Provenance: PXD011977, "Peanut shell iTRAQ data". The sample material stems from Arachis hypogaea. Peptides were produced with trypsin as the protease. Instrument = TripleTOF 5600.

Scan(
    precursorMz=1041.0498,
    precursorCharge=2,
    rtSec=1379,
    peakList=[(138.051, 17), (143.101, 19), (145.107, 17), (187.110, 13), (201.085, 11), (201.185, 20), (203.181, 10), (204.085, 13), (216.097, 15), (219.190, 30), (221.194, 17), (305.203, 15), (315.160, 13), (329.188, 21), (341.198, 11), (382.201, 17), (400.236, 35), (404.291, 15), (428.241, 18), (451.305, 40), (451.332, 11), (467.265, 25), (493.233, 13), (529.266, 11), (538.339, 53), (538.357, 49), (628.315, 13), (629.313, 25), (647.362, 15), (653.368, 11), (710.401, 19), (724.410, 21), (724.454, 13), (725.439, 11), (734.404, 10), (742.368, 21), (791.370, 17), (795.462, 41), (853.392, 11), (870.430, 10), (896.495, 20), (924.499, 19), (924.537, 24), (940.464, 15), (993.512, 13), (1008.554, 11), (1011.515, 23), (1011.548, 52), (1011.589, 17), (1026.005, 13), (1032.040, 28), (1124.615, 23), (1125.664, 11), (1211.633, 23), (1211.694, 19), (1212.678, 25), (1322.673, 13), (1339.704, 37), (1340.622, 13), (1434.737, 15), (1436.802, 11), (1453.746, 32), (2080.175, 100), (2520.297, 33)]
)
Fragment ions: y2 +SK(itraq8) at 538.36, y3 +W at 724.41, y4 +A at 795.46, y5 +E at 924.50, y6 +S at 1011.55, y7 +L at 1124.62, y8 +S at 1211.63, y9 +Q at 1339.70, y10 +N at 1453.75, b2 +VS at 187.11, b4 +AG at 315.16, b5 +L at 428.24, b7 +AE at 628.32, b8 +N at 742.37, b9 +Q at 870.43, y6-H2O at 993.51, y9-NH3 at 1322.67, b9-NH3 at 853.39, b14-NH3 at 1340.62, prec-H2O²⁺ at 1032.04, internal SAG at 216.10
Peptide: VSAGLAENQSLSEAWSK(itraq8) (confidence 0.99)
PTMs: an iTRAQ 8-plex tag on K17; Elemental formula: C83[13C]7H145N24[15N]O31; Calculated monoisotopic mass: 2080.0744 Da; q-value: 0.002